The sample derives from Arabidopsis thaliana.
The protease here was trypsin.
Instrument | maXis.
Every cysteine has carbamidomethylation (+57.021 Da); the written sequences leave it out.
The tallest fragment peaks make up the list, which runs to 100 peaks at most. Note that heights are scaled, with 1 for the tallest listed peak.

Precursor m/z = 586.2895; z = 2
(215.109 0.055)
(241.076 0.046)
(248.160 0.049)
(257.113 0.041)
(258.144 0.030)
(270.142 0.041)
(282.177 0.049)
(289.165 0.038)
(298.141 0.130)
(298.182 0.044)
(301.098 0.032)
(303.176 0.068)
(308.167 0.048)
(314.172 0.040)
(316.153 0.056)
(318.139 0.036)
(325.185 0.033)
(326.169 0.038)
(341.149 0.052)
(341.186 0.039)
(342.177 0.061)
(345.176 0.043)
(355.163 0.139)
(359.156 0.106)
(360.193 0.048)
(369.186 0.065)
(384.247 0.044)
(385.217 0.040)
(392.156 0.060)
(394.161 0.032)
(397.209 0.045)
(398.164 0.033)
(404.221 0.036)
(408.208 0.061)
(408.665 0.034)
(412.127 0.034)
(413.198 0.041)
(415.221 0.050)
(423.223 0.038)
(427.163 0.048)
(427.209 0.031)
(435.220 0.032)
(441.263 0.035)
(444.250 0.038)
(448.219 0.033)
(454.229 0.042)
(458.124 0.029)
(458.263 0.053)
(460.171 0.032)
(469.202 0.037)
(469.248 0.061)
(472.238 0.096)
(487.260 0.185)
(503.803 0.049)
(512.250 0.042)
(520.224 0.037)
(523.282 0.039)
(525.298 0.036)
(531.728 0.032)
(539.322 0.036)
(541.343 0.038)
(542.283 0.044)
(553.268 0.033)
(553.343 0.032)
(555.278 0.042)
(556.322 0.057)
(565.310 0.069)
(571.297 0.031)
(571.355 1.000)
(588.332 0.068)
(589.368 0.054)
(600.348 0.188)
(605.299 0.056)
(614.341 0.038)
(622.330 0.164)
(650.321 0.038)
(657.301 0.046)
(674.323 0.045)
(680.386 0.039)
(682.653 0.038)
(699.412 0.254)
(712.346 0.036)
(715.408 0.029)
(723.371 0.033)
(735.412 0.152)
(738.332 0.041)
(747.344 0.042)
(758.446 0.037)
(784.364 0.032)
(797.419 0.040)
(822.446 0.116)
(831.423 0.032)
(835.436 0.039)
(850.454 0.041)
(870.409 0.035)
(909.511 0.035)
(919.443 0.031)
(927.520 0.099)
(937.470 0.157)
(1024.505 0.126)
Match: FSDSLGYLNR (0.99)
Modifications: none; Chemical formula: C52H78N14O17; Error: -2.1 ppm; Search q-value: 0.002; Measured neutral mass: 1170.564 Da
Interpreted peaks:
y2: 289.17
y3-NH3: 385.22
y8(2+): 469.25
y4: 565.31
y5-NH3: 605.30
y5: 622.33
y6: 735.41
y7: 822.45
y8: 937.47
y9: 1024.51